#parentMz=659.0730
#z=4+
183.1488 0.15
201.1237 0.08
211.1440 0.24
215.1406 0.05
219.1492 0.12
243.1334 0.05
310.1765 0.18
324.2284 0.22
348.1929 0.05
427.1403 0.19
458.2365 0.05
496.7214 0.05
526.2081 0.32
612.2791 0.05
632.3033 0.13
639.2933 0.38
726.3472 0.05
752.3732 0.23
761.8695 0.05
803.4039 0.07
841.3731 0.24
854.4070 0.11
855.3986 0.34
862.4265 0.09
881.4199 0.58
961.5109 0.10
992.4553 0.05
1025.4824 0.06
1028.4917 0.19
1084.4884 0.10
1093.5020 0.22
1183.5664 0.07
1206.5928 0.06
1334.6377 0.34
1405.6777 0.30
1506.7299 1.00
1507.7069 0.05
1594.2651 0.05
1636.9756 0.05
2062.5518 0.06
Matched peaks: 310.1765 -> y(2), 855.3986 -> y(7), 992.4553 -> y(8), 1093.5020 -> y(9), 1206.5928 -> y(10), 632.3033 -> y(11)^2, 1334.6377 -> y(12), 1405.6777 -> y(13), 1506.7299 -> y(14), 803.4039 -> y(15)^2, 427.1403 -> b(3), 526.2081 -> b(4), 639.2933 -> b(5), 752.3732 -> b(6), 881.4199 -> b(7), 1028.4917 -> b(8), 201.1237 -> internal-VT, 215.1406 -> internal-IT, 243.1334 -> internal-LE, 348.1929 -> internal-FVT
Sequences that fit:
* [Carbamyl]-DHMVLLEFVTAAGITHGMDELYK (prob. 0.80)
Precursor neutral mass: 2632.263 Da

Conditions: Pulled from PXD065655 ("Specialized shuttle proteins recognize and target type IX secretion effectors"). Taxonomy: Flavobacterium johnsoniae. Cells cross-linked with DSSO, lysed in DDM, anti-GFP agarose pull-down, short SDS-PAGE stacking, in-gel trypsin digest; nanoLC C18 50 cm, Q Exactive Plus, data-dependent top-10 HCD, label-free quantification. Sample conditions: strain: CJ1827 (streptomycin-resistant derivative of ATCC 17061); material: cell lysate; medium: Casitone Yeast Extract (CYE); extract: anti-GFP co-immunoprecipitation after DSSO cross-linking. Protein digestion was performed with trypsin. Note that the instrument was Q Exactive Plus. Fragment peaks have been charge-reduced to 1+ wherever their charge could be determined.